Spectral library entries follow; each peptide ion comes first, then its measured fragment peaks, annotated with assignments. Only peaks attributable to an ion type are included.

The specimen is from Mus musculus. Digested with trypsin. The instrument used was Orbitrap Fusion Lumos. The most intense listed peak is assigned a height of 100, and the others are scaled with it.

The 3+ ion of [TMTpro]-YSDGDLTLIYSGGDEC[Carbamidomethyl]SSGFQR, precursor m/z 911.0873
120.080 , 10 immonium F
136.075 , 19 immonium Y
158.092 , 4 y1-NH3
175.119 , 17 y1
187.144 , 3 internal-LT-CO
197.128 , 5 internal-LT-H2O
215.139 , 4 internal-LT
230.077 , 4 internal-GGD
286.151 , 5 y2-NH3
303.178 , 3 y2
305.214 , 16 whole tag
440.283 , 3 a1
468.277 , 11 b1
507.267 , 8 y4
555.310 , 6 b2
594.300 , 6 y5
670.337 , 19 b3
681.331 , 11 y6
727.357 , 15 b4
824.374 , 9 b5-H2O
841.361 , 13 y7
842.384 , 100 b5
955.469 , 22 b6
970.404 , 25 y8
1038.506 , 74 b7-H2O
1056.515 , 42 b7
1085.432 , 3 y9
1142.451 , 12 y10
1169.600 , 8 b8
1199.473 , 27 y11
1268.490 , 4 y12-H2O
1286.504 , 29 y12
1431.552 , 4 y13-H2O
1449.570 , 26 y13
How sure: near certain, 99%

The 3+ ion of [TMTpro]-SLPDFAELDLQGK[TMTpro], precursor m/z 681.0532
120.080 , 62 immonium F
201.087 , 10 internal-AE
201.123 , 7 internal-LD-CO
213.087 , 9 internal-PD
229.118 , 7 internal-LD
242.149 , 5 internal-LQ
305.214 , 29 whole tag
360.155 , 6 internal-PDF
392.246 , 14 b1
451.319 , 47 y1
477.335 , 5 a2
487.320 , 5 b2-H2O
505.330 , 46 b2
508.341 , 74 y2
619.373 , 19 y3-NH3
636.399 , 25 y3
717.409 , 100 b4
749.483 , 6 y4
836.481 , 7 a5
864.478 , 36 b5
935.514 , 24 b6
1064.556 , 25 b7
1292.666 , 10 b9
How sure: near certain, 99%

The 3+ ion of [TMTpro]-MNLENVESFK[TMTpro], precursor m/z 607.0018
120.080 , 34 immonium F
201.123 , 4 internal-VE-CO
226.082 , 8 internal-EN-H2O
229.118 , 4 internal-VE
244.092 , 5 internal-EN
299.697 , 5 y2^2+
305.214 , 24 whole tag
436.254 , 23 b1
451.319 , 100 y1
522.302 , 5 a2
550.297 , 71 b2
598.387 , 31 y2
635.386 , 12 a3
663.381 , 58 b3
685.419 , 48 y3
764.428 , 6 a4
792.423 , 56 b4
796.451 , 9 y4-H2O
814.462 , 28 y4
878.468 , 9 a5
889.440 , 4 b5-NH3
906.465 , 65 b5
1005.534 , 5 b6
How sure: near certain, 99%